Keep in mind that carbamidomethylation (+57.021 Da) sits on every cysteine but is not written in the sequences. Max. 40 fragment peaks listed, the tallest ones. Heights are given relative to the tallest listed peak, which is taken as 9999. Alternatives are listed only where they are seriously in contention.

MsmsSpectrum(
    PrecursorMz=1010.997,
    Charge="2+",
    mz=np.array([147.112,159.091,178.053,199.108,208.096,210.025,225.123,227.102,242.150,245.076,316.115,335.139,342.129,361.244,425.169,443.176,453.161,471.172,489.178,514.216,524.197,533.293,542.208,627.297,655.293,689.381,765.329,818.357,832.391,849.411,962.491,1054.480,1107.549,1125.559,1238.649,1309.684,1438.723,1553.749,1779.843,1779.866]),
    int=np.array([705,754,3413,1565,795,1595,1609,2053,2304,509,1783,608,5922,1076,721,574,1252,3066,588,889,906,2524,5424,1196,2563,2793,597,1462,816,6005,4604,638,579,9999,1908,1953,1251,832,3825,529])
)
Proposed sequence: IQPEDEAIYICGVGDTIK
Confidence: almost certain
Modifications: only the fixed ones | Explained intensity: 80% | Source protein: Immunoglobulin lambda variable 3 (Iglv3, A0A0B4J1K5) | Measured neutral mass: 2019.979 Da | Termini: one end was not made by the enzyme | Order taken from the database: I1-Q2, P3-E4, G12-V13, G14-D15, T16-I17
Identified fragments:
y10+: 1125.559
y8+: 849.411
internal PED: 342.129
internal PEDEA: 542.208
y9+: 962.491
y16+: 1779.843
internal PEDE: 471.172
y7+: 689.381
internal PEDEAI: 655.293
y5+: 533.293
b2+: 242.150
internal PE: 227.102
y12+: 1309.684
y11+: 1238.649
internal DEA: 316.115
b2-NH3+: 225.123
internal PE-CO: 199.108
y13+: 1438.723
y3+: 361.244
y14+: 1553.749
y8-NH3+: 832.391
y1+: 147.112
y10-H2O+: 1107.549
internal ED: 245.076

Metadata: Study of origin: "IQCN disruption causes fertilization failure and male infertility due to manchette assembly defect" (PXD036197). Sample species: Mus musculus. The sample: strain: C57BL/6J; material: testis; time: 8 weeks of age; extract: calmodulin immunoprecipitation eluate. Digestion enzyme: trypsin. Note that the instrument was Q Exactive HF. The software merged each recognised isotope cluster into one peak at charge 1.